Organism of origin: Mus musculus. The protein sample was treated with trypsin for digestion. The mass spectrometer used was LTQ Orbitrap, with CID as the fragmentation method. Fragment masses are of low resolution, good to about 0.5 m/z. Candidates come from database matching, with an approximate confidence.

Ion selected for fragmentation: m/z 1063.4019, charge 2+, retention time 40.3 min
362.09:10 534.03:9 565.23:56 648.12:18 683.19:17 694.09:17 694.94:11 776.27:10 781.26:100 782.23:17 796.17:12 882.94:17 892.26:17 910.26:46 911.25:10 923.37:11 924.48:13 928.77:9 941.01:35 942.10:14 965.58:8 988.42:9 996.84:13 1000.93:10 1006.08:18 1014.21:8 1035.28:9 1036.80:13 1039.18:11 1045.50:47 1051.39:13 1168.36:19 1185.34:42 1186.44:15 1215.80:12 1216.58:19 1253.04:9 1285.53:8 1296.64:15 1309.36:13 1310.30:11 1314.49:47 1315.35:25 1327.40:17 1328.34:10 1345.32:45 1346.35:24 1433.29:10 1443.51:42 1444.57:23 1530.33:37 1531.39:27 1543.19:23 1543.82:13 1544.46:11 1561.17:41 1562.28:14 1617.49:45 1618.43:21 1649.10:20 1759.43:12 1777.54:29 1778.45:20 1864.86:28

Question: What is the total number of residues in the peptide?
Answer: Length: 18 residues.

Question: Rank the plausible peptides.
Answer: MDDFSSEEQFESESESKD
How sure: 99%
Competing matches: none close

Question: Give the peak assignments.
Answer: 565.23 is y5+ | 694.09 is y6+ | 781.26 is y7+ | 910.26 is y8+ | 1185.34 is y10+ | 1314.49 is y11+ | 1443.51 is y12+ | 1530.33 is y13+ | 1617.49 is y14+ | 882.94 is y15++ | 362.09 is b3+ | 683.19 is b6+ | 1216.58 is b10+ | 1345.32 is b11+ | 1561.17 is b13+ | 1777.54 is b15+ | 996.84 is b17++ | 892.26 is y8-H2O+ | 1168.36 is y10-NH3+ | 923.37 is b8-H2O+ | 1051.39 is b9-H2O+ | 1327.40 is b11-H2O+ | 1544.46 is b13-NH3+ | 1759.43 is b15-H2O+ | 782.23 is y7+ 13C | 911.25 is y8+ 13C | 1186.44 is y10+ 13C | 1315.35 is y11+ 13C | 1346.35 is b11+ 13C | 1444.57 is y12+ 13C | 1531.39 is y13+ 13C | 1562.28 is b13+ 13C | 1618.43 is y14+ 13C | 1778.45 is b15+ 13C

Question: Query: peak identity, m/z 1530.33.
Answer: m/z 1530.33 is labelled y13+, which refers to the last 13 residues (SEEQFESESESKD), charge 1+.